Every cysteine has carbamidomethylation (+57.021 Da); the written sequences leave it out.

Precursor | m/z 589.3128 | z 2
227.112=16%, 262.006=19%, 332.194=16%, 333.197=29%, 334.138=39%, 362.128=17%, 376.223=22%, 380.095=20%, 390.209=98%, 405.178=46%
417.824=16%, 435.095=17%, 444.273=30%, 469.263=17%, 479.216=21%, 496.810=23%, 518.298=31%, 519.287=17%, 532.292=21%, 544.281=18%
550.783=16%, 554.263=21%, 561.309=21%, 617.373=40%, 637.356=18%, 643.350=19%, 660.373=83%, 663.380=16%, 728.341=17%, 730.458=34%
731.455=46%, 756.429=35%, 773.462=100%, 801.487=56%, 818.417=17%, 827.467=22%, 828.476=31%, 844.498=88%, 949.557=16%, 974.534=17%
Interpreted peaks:
| m/z | ion |
|---|---|
| 333.197 | y2+ +WK |
| 390.209 | y3+ +G |
| 561.309 | y4+ +K(carb) |
| 660.373 | y5+ +V |
| 773.462 | y6+ +L |
| 844.498 | y7+ +A |
| 334.138 | b3+ +ADF |
| 405.178 | b4+ +A |
| 544.281 | y4-NH3+ |
| 643.350 | y5-NH3+ |
| 756.429 | y6-NH3+ |
| 827.467 | y7-NH3+ |
| 974.534 | y8-NH3+ |
| 332.194 | internal FAL |
Assignment: ADFALVK(carb)GWK - strong
Modified residues: carbamylation on K7
Mass error: -15.4 ppm
Intensity explained: 51%
Bond coverage: 6 of 9
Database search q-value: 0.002
Order not shown by the fragments: A1-F3, W9-K10

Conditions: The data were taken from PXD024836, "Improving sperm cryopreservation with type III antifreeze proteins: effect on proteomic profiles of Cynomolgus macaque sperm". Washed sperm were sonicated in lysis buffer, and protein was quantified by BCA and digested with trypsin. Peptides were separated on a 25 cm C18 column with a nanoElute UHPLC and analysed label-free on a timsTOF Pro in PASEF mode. Sample details: organism: Macaca fascicularis; material: sperm. Digestion protease: trypsin. These spectra were measured on timsTOF Pro.